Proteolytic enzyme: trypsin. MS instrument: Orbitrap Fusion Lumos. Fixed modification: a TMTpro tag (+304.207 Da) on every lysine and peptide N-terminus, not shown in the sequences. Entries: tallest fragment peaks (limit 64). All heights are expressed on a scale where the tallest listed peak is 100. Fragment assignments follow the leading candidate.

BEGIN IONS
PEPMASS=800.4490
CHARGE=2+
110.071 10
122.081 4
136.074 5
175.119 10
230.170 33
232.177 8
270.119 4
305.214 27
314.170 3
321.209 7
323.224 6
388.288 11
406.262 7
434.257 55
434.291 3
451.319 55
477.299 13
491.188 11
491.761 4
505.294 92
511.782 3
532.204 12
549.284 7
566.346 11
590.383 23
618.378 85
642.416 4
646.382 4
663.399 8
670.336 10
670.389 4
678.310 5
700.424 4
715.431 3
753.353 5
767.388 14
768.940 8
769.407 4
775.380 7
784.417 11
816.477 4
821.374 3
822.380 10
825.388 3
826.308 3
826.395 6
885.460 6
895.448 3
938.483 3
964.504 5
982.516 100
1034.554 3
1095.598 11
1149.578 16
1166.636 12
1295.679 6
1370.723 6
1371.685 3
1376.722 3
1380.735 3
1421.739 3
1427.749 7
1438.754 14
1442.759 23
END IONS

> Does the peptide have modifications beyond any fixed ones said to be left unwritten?
Yes, it carries dioxidation on W6.

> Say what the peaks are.
y1 = 451.319; y2 = 566.346; y3 = 784.417; y4 = 885.460; y5 = 982.516; y5(2+) = 491.761; y6 = 1095.598; y7 = 1166.636; b1 = 434.257; b2 = 505.294; b3 = 618.378; b4 = 715.431; b5 = 816.477; b6 = 1034.554; b7 = 1149.578; y1-NH3 = 434.291; y3-NH3 = 767.388; y5-H2O = 964.504; a1 = 406.262; a2 = 477.299; a3 = 590.383; internal PTW(diox)D = 532.204; whole tag = 305.214

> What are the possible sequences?
#1 EALPTW(diox)DK (90%)